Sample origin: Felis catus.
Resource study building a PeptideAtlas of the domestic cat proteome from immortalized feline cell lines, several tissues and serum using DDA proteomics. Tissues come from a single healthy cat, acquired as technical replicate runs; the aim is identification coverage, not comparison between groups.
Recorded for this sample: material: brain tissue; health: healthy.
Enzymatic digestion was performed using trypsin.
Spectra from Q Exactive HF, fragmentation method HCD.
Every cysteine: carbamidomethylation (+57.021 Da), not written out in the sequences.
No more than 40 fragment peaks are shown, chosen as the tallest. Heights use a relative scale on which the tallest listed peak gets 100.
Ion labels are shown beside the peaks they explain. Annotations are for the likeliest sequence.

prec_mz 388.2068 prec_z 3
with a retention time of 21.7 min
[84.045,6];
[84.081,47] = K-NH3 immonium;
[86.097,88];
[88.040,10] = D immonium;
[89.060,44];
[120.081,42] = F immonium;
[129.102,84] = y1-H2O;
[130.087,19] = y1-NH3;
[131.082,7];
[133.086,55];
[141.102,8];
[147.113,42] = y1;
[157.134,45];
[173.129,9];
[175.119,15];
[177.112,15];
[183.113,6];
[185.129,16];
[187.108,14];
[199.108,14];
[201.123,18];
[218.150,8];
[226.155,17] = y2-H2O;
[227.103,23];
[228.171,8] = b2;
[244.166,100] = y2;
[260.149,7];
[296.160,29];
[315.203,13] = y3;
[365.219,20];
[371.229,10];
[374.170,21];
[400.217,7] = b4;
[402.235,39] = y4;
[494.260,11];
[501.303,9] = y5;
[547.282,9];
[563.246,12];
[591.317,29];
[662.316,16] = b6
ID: VKGDFDVSAPK, probability 99%
PTMs: none
Error: -3.8 ppm
Explained intensity: 46%
Bonds covered: 7 of 10
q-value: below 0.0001
Species: Felis catus